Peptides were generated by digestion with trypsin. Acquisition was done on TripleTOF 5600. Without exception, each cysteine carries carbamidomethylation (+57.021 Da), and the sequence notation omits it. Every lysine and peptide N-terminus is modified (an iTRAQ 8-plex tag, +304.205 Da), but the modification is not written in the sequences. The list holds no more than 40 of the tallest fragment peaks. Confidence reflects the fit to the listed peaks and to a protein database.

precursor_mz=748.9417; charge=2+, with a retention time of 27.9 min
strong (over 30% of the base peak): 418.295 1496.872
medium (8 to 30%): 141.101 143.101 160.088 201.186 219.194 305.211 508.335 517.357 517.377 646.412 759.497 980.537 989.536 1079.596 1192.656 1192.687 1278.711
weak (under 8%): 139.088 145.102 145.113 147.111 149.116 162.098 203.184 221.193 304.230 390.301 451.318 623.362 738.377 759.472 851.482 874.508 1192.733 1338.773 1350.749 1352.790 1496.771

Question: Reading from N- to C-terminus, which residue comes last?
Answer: Residue: lysine (K).

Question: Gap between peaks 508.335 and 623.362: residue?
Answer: The gap equals 115.027 and corresponds to aspartate (D), which has a residue mass of 115.027.

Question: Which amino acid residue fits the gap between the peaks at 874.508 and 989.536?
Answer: Gap of 115.028 observed, consistent with residue mass 115.027 for aspartate (D).

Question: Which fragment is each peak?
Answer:
tag ion	305.211
a1	390.301
b1	418.295
y1	451.318
y2	508.335
y3	623.362
b4	874.508
b5	989.536
y6	1079.596
parent	1496.872

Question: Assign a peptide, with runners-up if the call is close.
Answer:
1. IYHRDGK | highly likely, 95%